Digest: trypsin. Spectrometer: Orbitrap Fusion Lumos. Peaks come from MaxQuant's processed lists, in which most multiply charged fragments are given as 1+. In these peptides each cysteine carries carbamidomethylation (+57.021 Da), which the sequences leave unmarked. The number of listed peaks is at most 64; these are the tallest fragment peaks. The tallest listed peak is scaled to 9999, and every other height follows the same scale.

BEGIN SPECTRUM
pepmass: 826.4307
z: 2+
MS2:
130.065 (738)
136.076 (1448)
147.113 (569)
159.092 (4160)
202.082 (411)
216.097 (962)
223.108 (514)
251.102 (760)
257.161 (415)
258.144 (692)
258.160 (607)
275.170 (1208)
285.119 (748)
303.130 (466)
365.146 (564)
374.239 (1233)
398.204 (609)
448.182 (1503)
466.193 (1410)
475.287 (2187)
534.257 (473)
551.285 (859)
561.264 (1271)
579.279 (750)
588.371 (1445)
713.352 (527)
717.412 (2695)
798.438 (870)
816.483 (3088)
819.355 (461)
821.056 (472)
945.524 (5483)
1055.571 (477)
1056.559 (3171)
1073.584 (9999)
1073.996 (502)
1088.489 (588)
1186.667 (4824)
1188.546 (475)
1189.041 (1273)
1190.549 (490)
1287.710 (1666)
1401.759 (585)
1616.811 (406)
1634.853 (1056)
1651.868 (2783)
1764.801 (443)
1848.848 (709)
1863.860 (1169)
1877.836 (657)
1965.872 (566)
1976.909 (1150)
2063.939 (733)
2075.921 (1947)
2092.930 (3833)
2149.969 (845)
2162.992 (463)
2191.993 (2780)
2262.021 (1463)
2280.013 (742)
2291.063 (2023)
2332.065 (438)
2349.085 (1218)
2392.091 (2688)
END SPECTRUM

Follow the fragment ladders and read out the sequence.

The neutral mass calculated from the precursor m/z 826.4307 and charge 2+ is 1650.847 Da.

From the C-terminus, the y series, with water plus one proton (19.018) as its origin:
y1 147.113: +128.095 = K
y2 275.170: +128.057 = Q
y3 374.239: +99.069 = V
y4 475.287: +101.048 = T
y5 588.371: +113.084 = L/I
y6 717.412: +129.041 = E
y7 816.483: +99.071 = V
y8 945.524: +129.041 = E
y9 1073.584: +128.060 = Q
y10 1186.667: +113.083 = L/I
y11 1287.710: +101.043 = T
y12 1401.759: +114.049 = N
Going from the last y ion to the whole peptide (MH+): 250.10 = possibly S + Y

b ladder as read from the N-terminus, with a proton (1.007) as the base:
b2 251.102: +250.095 = possibly S + Y
b3 365.146: +114.044 = N
b4 466.193: +101.047 = T
b5 579.279: +113.086 = L/I

The steps fix <250.095>NTLQEVELTVQK, where a mass stands for residues that they leave open. Read L as L or I.

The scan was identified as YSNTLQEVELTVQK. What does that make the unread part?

- YS: calculated 250.095, observed 250.095
Peptide mass: 1650.846 Da (calculated).

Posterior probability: 99%
Assigned peaks:
- 136.076: imm(Y)
- 147.113: y1
- 202.082: int. SN
- 216.097: int. NT
- 223.108: a2
- 251.102: b2
- 257.161: y2-H2O
- 258.144: y2-NH3
- 275.170: y2
- 285.119: int. SNT-H2O
- 303.130: int. SNT
- 365.146: b3
- 374.239: y3
- 448.182: b4-H2O
- 466.193: b4
- 475.287: y4
- 551.285: a5
- 561.264: b5-H2O
- 579.279: b5
- 588.371: y5
- 717.412: y6
- 816.483: y7
- 819.355: b7-NH3
- 945.524: y8
- 1055.571: y9-H2O
- 1056.559: y9-NH3
- 1073.584: y9
- 1186.667: y10
- 1287.710: y11
- 1401.759: y12